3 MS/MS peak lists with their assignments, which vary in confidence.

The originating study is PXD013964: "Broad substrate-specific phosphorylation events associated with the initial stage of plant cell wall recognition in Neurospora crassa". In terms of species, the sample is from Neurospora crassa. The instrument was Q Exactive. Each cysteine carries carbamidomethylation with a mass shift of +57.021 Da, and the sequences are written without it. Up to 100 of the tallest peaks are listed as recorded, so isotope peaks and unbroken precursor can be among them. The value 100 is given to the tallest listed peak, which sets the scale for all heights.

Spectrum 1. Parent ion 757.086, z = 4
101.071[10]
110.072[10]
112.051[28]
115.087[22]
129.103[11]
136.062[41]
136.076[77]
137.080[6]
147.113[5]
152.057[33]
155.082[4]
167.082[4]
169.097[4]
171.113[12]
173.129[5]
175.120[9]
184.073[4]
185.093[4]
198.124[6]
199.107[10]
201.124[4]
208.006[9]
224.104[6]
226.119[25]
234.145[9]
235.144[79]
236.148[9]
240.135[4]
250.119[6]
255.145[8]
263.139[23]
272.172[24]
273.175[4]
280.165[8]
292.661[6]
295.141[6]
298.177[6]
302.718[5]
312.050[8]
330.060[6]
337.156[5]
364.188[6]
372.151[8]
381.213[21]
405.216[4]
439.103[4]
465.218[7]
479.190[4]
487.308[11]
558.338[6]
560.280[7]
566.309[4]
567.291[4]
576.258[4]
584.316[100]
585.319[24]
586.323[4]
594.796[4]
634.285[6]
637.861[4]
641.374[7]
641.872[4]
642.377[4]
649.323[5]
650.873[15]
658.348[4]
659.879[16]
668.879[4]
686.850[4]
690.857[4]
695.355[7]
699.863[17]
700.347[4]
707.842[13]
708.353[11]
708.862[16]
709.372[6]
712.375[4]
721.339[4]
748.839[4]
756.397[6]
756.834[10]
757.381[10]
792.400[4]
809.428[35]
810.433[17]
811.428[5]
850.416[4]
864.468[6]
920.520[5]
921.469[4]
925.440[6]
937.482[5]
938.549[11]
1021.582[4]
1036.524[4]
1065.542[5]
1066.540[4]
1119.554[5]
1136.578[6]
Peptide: no reliable match

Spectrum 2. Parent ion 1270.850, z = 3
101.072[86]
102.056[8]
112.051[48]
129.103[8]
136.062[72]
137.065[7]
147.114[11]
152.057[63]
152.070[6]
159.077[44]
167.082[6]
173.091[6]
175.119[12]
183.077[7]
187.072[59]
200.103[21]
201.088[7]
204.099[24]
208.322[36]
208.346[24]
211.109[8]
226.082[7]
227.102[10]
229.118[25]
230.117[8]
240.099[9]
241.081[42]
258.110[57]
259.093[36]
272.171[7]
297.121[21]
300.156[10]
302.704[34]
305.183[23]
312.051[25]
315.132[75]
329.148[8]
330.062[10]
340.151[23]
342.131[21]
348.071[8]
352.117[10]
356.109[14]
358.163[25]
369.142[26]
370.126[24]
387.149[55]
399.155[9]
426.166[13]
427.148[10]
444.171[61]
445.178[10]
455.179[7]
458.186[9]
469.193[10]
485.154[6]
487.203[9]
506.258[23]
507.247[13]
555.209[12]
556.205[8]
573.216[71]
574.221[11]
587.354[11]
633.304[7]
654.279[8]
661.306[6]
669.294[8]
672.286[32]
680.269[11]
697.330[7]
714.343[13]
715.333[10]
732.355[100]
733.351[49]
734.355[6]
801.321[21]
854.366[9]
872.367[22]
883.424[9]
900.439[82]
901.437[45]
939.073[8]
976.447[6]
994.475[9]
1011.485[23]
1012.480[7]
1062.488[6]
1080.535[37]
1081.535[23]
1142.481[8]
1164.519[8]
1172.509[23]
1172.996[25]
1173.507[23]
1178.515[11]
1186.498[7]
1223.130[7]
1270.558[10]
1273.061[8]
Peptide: unidentified

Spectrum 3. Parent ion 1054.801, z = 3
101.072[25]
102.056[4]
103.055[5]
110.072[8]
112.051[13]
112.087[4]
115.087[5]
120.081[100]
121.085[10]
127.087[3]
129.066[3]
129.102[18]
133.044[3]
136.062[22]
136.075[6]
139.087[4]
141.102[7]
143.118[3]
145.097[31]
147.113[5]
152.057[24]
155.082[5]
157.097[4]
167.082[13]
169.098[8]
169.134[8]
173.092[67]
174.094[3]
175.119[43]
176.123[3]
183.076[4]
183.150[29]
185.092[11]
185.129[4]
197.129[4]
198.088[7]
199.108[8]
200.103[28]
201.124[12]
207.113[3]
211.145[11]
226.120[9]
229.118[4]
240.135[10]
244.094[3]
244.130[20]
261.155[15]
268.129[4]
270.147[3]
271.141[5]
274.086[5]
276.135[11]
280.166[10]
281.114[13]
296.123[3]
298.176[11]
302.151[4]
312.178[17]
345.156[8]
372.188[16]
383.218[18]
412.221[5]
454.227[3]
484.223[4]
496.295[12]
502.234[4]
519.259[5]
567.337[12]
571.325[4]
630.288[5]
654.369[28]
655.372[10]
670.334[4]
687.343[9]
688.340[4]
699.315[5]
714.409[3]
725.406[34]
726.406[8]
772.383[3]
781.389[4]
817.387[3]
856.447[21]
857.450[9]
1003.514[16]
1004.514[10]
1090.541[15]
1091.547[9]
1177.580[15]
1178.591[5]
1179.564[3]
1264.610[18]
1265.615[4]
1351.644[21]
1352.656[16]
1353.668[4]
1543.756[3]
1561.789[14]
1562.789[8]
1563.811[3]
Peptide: unknown